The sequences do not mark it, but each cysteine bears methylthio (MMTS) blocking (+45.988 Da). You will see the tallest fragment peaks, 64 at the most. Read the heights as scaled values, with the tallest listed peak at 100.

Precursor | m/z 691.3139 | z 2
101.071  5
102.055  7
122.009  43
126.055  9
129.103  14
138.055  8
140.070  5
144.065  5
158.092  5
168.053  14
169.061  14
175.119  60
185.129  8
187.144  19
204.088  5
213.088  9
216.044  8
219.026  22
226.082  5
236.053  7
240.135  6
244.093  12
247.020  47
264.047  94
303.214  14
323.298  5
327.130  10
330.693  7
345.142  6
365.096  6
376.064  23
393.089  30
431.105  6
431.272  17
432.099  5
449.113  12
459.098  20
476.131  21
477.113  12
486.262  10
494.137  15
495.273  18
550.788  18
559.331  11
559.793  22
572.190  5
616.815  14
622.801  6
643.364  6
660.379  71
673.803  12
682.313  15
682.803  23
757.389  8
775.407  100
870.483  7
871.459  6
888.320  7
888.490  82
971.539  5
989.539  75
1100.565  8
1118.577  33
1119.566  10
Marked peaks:
- y1 +R, 175.119
- y2 +K, 303.214
- y3 +Q, 431.272
- y4 +Q, 559.331
- y5 +T, 660.379
- y5^2, 330.693
- y6 +D, 775.407
- y7 +L, 888.490
- y8 +T, 989.539
- y8^2, 495.273
- y9 +E, 1118.577
- y9^2, 559.793
- y10^2 +N, 616.815
- b2 +CN, 264.047
- b3 +E, 393.089
- b4 +T, 494.137
- y1-NH3, 158.092
- y6-H2O, 757.389
- y7-H2O, 870.483
- y7-NH3, 871.459
- y8-H2O^2, 486.262
- y9-H2O, 1100.565
- y9-H2O^2, 550.788
- b2-NH3, 247.020
- b3-NH3, 376.064
- b4-H2O, 476.131
- b4-NH3, 477.113
- a1, 122.009
- a2, 236.053
- a3, 365.096
- precursor-H2O^2, 682.313
- precursor-NH3^2, 682.803
- internal NE-H2O, 226.082
- internal NE, 244.093
- internal NET-H2O, 327.130
- internal NET, 345.142
- immonium Q, 101.071
- immonium E, 102.055
Putative peptide: CNETLDTQQKR, probability 0.99
PTMs: only the fixed ones | Elemental formula: C53H92N18O21S2 | Calculated mass: 1380.6126 Da | Mass error: +0.5 ppm | Cleavages seen: 10 of 10 | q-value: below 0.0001 | Organism: Diaphorina citri | Neutral mass: 1380.613 Da | Order not fixed by the main ion series: none

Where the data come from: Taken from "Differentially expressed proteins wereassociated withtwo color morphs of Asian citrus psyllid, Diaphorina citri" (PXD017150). The sample is from Diaphorina citri. enzyme=trypsin. Instrument of acquisition: Q Exactive.